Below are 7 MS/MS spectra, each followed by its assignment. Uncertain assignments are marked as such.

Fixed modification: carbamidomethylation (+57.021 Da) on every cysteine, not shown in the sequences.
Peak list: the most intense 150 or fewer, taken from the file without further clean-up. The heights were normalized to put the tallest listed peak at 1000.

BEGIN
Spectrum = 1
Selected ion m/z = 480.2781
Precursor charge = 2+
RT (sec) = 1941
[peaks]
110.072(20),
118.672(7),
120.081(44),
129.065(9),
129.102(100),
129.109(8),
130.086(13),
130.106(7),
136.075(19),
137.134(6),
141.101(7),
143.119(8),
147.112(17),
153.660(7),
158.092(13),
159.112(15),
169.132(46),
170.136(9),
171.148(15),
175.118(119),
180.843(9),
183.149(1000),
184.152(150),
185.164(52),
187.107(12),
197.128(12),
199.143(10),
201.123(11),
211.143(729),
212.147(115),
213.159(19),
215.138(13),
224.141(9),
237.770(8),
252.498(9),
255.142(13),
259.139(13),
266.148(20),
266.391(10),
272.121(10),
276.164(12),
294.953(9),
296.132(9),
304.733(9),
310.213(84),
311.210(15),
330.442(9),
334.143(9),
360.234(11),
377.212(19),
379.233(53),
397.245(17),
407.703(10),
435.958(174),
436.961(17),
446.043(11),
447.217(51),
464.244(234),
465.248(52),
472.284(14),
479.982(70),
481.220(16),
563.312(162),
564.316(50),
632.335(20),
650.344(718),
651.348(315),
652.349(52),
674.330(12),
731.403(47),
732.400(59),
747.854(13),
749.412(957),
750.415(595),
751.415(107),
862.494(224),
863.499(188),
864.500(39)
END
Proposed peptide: PLVSVSTTR [99%]
PTMs: none; Theoretical neutral mass: 958.5447 Da; Precursor error: -3.2 ppm; Explained intensity: 87%; Protein match: Fibronectin type 3 and ankyrin repeat domains protein 1 (FANK1, Q8TC84)
Peak labels:
  183.149 a2
  749.412 y7
  211.143 b2
  650.344 y6
  750.415 y7 isotope
  651.348 y6 isotope
  464.244 y4
  862.494 y8
  863.499 y8 isotope
  563.312 y5
  184.152 a2 isotope
  175.118 y1
  212.147 b2 isotope
  751.415 y7 2nd isotope
  310.213 b3
  379.233 b4-H2O
  465.248 y4 isotope
  652.349 y6 2nd isotope
  185.164 int LV-CO
  447.217 y4-NH3
  564.316 y5 isotope
  731.403 y7-H2O
  864.500 y8 2nd isotope
  632.335 y6-H2O
  377.212 y3
  213.159 int LV
  397.245 b4
  159.112 int VS-CO
  259.139 y2-NH3
  158.092 y1-NH3
  276.164 y2
  187.107 int VS

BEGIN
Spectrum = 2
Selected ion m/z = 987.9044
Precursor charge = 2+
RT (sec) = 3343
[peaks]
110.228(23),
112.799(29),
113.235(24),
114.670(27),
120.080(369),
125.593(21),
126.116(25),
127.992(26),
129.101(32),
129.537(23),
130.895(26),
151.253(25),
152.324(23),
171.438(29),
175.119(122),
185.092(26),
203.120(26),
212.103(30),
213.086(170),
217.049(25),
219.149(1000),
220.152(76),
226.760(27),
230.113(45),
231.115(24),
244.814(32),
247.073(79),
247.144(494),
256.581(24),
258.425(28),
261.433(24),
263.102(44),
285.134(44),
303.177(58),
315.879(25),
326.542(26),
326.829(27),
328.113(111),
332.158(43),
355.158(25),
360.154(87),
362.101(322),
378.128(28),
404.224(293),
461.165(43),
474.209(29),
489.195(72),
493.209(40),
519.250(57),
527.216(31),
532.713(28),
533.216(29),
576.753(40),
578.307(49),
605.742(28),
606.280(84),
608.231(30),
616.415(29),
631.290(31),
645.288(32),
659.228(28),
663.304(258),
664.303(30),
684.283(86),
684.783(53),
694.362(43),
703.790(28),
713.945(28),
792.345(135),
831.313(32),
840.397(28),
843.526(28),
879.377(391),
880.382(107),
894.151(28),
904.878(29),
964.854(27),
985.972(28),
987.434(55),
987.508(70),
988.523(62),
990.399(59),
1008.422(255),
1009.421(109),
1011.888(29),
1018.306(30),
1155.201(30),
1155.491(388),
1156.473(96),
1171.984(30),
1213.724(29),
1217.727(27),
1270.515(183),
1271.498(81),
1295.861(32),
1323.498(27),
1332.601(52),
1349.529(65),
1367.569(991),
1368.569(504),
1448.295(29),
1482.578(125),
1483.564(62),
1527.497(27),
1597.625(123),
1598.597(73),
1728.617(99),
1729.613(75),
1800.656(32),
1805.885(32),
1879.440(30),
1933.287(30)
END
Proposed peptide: FVMDDPDFESEGSDTQR [99%]
PTMs: none; Theoretical neutral mass: 1973.7949 Da; Precursor error: -0.3 ppm; Explained intensity: 74%; Protein match: Rab-like protein 6 (RABL6, Q3YEC7)
Peak labels:
  219.149 a2
  1367.569 y12
  1368.569 y12 isotope
  247.144 b2
  879.377 y8
  1155.491 y10
  120.080 imm(F)
  362.101 int MDD
  404.224 y3
  663.304 y6
  1008.422 y9
  1270.515 y11
  213.086 int DP
  792.345 y7
  1482.578 y13
  1597.625 y14
  175.119 y1
  328.113 int DDP
  1009.421 y9 isotope
  880.382 y8 isotope
  360.154 int PDF
  684.283 y12^2
  606.280 y5
  247.073 int MD
  220.152 a2 isotope
  489.195 int PDFE
  990.399 y9-H2O
  303.177 y2
  519.250 y4
  684.783 y12^2 isotope
  230.113 int TQ
  263.102 int DF
  493.209 b4
  645.288 y6-H2O
  608.231 b5
  664.303 y6 isotope
  212.103 int TQ-H2O
  203.120 int VM-CO
  185.092 int DP-CO
  231.115 int VM

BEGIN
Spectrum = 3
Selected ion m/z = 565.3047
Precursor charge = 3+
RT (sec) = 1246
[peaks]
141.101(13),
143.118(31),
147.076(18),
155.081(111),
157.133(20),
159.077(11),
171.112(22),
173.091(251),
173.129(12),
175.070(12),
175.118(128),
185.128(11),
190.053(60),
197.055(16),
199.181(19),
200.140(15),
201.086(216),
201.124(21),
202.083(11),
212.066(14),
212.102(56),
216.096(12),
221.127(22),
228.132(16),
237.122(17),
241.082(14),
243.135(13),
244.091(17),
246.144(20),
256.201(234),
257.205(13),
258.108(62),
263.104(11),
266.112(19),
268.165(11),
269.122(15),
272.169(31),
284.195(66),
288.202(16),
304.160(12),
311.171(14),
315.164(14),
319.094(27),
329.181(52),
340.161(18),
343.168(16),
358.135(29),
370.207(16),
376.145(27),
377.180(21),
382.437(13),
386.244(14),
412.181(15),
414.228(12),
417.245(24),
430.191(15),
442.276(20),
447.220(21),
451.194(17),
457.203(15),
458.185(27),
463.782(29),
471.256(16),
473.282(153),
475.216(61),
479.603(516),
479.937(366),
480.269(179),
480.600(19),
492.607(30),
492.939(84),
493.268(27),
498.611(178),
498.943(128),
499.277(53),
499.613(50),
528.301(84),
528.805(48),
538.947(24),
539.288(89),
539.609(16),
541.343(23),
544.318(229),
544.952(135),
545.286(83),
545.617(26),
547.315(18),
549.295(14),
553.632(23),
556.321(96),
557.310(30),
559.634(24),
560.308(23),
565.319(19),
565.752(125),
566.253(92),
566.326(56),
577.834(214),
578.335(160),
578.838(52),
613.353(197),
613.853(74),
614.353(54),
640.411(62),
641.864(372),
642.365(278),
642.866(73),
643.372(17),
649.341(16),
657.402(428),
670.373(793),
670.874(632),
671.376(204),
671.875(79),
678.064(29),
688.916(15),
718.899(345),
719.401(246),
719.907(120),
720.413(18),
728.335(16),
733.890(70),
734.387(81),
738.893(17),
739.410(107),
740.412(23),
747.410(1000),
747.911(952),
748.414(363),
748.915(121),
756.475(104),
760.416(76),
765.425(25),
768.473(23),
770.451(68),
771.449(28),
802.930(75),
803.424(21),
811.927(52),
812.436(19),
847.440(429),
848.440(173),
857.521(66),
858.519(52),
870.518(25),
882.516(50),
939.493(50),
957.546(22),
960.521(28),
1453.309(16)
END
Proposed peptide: AEGPGGAVERPLSLNAR [99%]
PTMs: none; Theoretical neutral mass: 1692.8907 Da; Precursor error: +0.9 ppm; Explained intensity: 68%; Protein match: Exosome complex component RRP40 (EXOSC3, Q9NQT5)
Peak labels:
  747.410 y15^2
  747.911 y15^2 isotope
  670.373 y13^2
  670.874 y13^2 isotope
  479.603 y14^3
  641.864 y12^2
  479.937 y14^3 isotope
  748.414 y15^2 2nd isotope
  718.899 y14^2
  642.365 y12^2 isotope
  173.091 a2
  719.401 y14^2 isotope
  201.086 b2
  577.834 y10^2
  671.376 y13^2 2nd isotope
  613.353 y11^2
  480.269 y14^3 2nd isotope
  498.611 y15^3
  578.335 y10^2 isotope
  473.282 y4
  498.943 y15^3 isotope
  175.118 y1
  748.915 y15^2 3rd isotope
  719.907 y14^2 2nd isotope
  155.081 int GP
  528.301 y9^2
  671.875 y13^2 3rd isotope
  802.930 y16-H2O^2
  613.853 y11^2 isotope
  642.866 y12^2 2nd isotope
  770.451 y7
  258.108 b3
  212.102 int GPG
  614.353 y11^2 2nd isotope
  499.277 y15^3 2nd isotope
  578.838 y10^2 2nd isotope
  811.927 y16^2
  499.613 y15^3 3rd isotope
  528.805 y9^2 isotope
  143.118 int AV-CO
  463.782 y8^2
  771.449 y7 isotope
  560.308 y5
  171.112 int AV
  201.124 int LS
  812.436 y16^2 isotope
  480.600 y14^3 3rd isotope
  720.413 y14^2 3rd isotope
  738.893 y15-NH3^2
  451.194 b6-H2O
  643.372 y12^2 3rd isotope
  228.132 int LN
  343.168 y3-NH3
  269.122 int GPGG
  412.181 b5
  200.140 int LN-CO
  315.164 int SLN
  173.129 int LS-CO

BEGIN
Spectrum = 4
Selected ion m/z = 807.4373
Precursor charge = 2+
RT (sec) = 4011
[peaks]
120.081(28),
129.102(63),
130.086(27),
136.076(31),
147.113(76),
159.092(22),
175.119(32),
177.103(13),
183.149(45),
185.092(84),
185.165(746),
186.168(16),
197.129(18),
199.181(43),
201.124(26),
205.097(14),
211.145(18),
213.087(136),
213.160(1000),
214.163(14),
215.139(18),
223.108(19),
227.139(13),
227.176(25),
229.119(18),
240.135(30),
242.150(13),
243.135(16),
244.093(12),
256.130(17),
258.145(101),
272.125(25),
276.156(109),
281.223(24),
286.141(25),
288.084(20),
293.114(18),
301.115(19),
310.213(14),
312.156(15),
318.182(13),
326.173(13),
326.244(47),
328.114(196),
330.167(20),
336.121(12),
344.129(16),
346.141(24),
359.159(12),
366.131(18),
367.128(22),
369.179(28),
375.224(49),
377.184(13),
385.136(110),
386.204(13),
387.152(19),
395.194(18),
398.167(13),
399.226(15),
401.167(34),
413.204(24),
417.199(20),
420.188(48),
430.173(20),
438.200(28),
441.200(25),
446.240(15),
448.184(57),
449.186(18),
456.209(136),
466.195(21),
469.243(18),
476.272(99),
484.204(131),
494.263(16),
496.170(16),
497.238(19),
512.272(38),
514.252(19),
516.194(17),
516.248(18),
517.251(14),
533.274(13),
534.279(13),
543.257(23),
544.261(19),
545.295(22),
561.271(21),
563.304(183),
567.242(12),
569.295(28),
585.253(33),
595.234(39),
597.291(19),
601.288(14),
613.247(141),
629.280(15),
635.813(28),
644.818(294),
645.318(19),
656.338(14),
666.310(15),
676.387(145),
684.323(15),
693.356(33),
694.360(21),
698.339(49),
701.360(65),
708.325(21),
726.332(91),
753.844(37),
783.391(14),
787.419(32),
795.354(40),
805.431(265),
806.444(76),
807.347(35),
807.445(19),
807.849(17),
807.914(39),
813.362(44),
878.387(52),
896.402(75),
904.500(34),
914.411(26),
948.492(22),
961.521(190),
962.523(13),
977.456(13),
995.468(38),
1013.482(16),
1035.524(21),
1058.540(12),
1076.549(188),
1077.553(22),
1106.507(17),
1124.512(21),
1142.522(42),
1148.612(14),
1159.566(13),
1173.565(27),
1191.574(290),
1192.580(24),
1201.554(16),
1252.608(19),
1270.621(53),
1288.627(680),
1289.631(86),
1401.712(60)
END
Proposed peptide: VLLPDDGVELSTVEK [99%]
PTMs: none; Theoretical neutral mass: 1612.8560 Da; Precursor error: +2.5 ppm; Explained intensity: 73%; Protein match: Serpin B9 (SERPINB9, P50453)
Peak labels:
  213.160 b2
  185.165 a2
  1288.627 y12
  644.818 y12^2
  1191.574 y11
  805.431 y7
  328.114 int PDD
  961.521 y9
  1076.549 y10
  563.304 y5
  676.387 y6
  613.247 int PDDGVE
  213.087 int PD
  484.204 int PDDGV
  385.136 int PDDG
  276.156 y2
  258.145 y2-H2O
  476.272 y4
  1289.631 y12 isotope
  185.092 int PD-CO
  147.113 y1
  701.360 y13^2
  129.102 y1-H2O
  1401.712 y13
  1270.621 y12-H2O
  375.224 y3
  326.244 b3
  183.149 int LP-CO
  199.181 int LL-CO
  401.167 int DGVE
  904.500 y8
  787.419 y7-H2O
  635.813 y12-H2O^2
  130.086 y1-NH3
  1173.565 y11-H2O
  201.124 int LS
  441.200 int LPDD
  227.176 int LL
  286.141 int GVE
  272.125 int DGV
  1192.580 y11 isotope
  1077.553 y10 isotope
  545.295 y5-H2O
  417.199 int STVE
  288.084 int DDG
  330.167 int ELS
  387.152 int DDGV
  645.318 y12^2 isotope
  211.145 int LP
  229.119 int VE
  215.139 int EL-CO
  243.135 int EL
  186.168 a2 isotope
  312.156 int ELS-H2O
  399.226 int GVEL
  214.163 b2 isotope
  326.173 int LPD
  962.523 y9 isotope
  1058.540 y10-H2O

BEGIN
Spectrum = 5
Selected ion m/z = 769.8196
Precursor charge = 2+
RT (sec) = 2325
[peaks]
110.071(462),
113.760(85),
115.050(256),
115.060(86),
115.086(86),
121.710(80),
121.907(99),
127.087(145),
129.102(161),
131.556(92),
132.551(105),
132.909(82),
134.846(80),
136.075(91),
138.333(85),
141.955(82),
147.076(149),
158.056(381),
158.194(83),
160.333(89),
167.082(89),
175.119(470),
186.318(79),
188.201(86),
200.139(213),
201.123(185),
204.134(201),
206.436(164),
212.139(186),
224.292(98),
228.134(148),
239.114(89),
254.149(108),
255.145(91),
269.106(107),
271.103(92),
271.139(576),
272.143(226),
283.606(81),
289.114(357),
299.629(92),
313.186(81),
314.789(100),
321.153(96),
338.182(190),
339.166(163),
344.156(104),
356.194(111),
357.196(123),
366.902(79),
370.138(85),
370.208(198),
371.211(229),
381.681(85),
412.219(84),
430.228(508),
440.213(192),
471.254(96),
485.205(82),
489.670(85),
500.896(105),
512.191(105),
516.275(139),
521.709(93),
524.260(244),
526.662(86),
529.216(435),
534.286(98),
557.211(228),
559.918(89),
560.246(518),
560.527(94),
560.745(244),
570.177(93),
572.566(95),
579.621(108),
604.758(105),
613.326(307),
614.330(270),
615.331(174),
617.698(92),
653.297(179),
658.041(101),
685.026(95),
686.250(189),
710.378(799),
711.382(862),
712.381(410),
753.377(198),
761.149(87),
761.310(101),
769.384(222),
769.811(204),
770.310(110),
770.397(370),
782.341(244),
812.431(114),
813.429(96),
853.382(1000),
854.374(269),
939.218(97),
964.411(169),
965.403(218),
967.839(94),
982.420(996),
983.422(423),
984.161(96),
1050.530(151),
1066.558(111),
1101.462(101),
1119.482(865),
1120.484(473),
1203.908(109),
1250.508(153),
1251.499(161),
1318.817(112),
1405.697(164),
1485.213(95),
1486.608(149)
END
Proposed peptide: SSNMHEAEEWYR [99%]
PTMs: none; Theoretical neutral mass: 1537.6256 Da; Precursor error: -0.6 ppm; Explained intensity: 38%; Protein match: Glial fibrillary acidic protein (GFAP, P14136)
Peak labels:
  853.382 y6
  982.420 y7
  1119.482 y8
  560.246 y8^2
  1120.484 y8 isotope
  175.119 y1
  110.071 imm(H)
  529.216 a5
  983.422 y7 isotope
  289.114 b3
  524.260 y3
  560.745 y8^2 isotope
  782.341 y5
  557.211 b5
  965.403 y7-NH3
  338.182 y2
  686.250 b6
  653.297 y4
  964.411 y7-H2O
  1250.508 y9
  147.076 a2
  512.191 int NMHE
  761.310 prec-NH3^2
  1101.462 y8-H2O
  321.153 y2-NH3
  271.103 b3-H2O
  136.075 imm(Y)
  370.138 b7-H2O^2

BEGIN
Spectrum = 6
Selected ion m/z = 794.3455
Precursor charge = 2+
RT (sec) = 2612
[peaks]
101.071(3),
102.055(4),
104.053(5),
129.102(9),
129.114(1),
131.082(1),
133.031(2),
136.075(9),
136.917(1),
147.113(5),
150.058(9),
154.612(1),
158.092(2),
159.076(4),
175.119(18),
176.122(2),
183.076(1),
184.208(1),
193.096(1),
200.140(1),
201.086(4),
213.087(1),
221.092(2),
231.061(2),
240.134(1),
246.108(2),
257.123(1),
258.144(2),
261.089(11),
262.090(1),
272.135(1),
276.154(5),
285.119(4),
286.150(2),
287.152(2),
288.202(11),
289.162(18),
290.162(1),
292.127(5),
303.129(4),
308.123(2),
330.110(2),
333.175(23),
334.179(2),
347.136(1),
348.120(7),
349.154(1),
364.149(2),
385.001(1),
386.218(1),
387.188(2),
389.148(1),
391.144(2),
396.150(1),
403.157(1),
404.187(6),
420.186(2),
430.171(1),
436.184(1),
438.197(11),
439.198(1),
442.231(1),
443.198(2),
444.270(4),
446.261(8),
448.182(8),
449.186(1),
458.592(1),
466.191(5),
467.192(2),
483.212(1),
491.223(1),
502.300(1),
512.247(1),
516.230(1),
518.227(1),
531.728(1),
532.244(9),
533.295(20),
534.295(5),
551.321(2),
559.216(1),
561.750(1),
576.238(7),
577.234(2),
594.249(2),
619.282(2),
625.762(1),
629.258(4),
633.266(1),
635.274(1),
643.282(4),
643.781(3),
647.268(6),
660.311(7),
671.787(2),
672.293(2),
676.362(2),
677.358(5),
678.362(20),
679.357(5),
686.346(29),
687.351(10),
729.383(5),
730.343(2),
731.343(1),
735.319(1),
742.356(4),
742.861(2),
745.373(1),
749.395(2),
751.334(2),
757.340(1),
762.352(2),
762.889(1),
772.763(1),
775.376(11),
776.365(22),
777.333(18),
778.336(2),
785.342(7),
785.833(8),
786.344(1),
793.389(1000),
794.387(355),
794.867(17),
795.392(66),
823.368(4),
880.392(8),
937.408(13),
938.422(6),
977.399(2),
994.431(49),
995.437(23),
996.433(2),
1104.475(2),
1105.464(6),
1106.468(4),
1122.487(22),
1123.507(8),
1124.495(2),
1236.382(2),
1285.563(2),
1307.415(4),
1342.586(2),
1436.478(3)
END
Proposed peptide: TGSGYQGGGYQQDNR [99%]
PTMs: none; Theoretical neutral mass: 1586.6710 Da; Precursor error: +3.5 ppm; Explained intensity: 15%; Protein match: Protein FAM98A (FAM98A, Q8NCA5)
Peak labels:
  994.431 y9
  995.437 y9 isotope
  1122.487 y10
  289.162 y2
  175.119 y1
  937.408 y8
  438.197 a5
  136.075 imm(Y)
  532.244 y4
  785.833 prec-NH3^2
  880.392 y7
  448.182 b5-H2O
  785.342 prec-H2O^2
  660.311 y5
  576.238 b6-H2O
  404.187 y3
  1105.464 y10-NH3
  466.191 b5
  292.127 int YQ
  285.119 b4-H2O
  1106.468 y10-NH3 isotope
  303.129 b4
  159.076 b2
  823.368 y6
  643.282 y11^2
  643.781 y11^2 isotope
  101.071 imm(Q)
  420.186 int YQQ
  176.122 y1 isotope
  671.787 y12^2
  1104.475 y10-H2O
  594.249 b6
  996.433 y9 2nd isotope
  977.399 y9-NH3
  308.123 int SGY
  672.293 y12^2 isotope
  158.092 y1-NH3
  1342.586 y12
  467.192 b5 isotope
  1285.563 y11
  221.092 int GY
  246.108 b3
  439.198 a5 isotope
  633.266 b7-H2O
  449.186 b5-H2O isotope
  561.750 y10^2
  436.184 int SGYQ
  257.123 int QQ
  290.162 y2 isotope
  272.135 y2-NH3
  193.096 int GY-CO
  129.114 imm(R)
  131.082 a2

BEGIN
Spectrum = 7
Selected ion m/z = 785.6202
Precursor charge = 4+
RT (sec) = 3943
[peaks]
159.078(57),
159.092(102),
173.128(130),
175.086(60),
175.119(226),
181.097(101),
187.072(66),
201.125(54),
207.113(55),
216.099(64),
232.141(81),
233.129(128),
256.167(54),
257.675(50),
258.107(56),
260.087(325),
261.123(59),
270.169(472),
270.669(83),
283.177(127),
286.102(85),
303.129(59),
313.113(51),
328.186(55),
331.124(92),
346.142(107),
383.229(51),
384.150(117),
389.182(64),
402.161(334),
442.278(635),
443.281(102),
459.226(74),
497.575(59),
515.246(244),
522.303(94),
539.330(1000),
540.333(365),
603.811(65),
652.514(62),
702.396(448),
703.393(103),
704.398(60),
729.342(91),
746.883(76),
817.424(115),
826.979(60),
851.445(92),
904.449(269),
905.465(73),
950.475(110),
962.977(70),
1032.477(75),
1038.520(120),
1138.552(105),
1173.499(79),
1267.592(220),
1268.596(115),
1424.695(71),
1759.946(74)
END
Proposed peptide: KSGDAAIVDM(ox)VPGKPMCVESFSDYPPLGR [55%]; KSGDAAIVDMVPGKPM(ox)CVESFSDYPPLGR [35%]
Peak labels, taking the likeliest candidate:
  539.330 y5
  442.278 y4
  270.169 y5^2
  702.396 y6
  540.333 y5 isotope
  260.087 int SGD
  904.449 y8
  175.119 y1
  1267.592 y11
  233.129 int YP-CO
  283.177 int PGK
  1268.596 y11 isotope
  817.424 y7
  1138.552 y10
  443.281 y4 isotope
  522.303 y5-NH3
  331.124 int SGDA
  270.669 y5^2 isotope
  232.141 y2
  459.226 b5
  187.072 int DA
  261.123 int YP
  159.078 int DA-CO
  258.107 int DAA
  328.186 int IVD
  256.167 int AAI

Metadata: Source organism: Homo sapiens. The peptide ions were fragmented by HCD.